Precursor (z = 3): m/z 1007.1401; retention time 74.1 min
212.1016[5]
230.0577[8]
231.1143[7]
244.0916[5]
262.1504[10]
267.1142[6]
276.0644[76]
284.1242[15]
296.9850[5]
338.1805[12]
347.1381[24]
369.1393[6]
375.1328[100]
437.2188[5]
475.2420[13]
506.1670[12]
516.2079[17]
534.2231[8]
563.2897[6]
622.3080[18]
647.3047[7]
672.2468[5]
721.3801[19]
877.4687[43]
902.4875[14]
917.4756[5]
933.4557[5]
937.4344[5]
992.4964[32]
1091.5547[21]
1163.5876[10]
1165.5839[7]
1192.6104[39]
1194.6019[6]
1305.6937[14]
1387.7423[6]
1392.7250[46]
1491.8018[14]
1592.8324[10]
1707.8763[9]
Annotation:
int. VM 231.11
int. QD 244.09
b2 276.06
y2 338.18
a3 347.14
b3 375.13
y3 475.24
b4 506.17
y4 622.31
y5 721.38
y7 877.47
y8 992.50
y9 1091.55
y10 1192.61
y11 1305.69
y12 1392.73
y13 1491.80
y14 1592.83
y15 1707.88
Leading candidate: C[Carbamidomethyl]DVMYGIEDTQDTVSLTVDGVVFHYR [probable]
Modified residues: carbamidomethylation on C1; Calculated mass: 3018.3739 Da; Error: +8.1 ppm; Cleavages seen: 16 of 25; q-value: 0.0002; From protein: Versican core protein (VCAN, P13611); Position in protein: 130-155; Taxon: Homo sapiens; Neutral mass: 3018.398 Da; Order taken from the database: C1-D2, Y5-Q11, G20-V21, Y25-R26

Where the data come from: The material is from Homo sapiens. Sample conditions: material: left anterior descending coronary artery, distal segment. Protease: trypsin. Acquired on Q Exactive HF with HCD.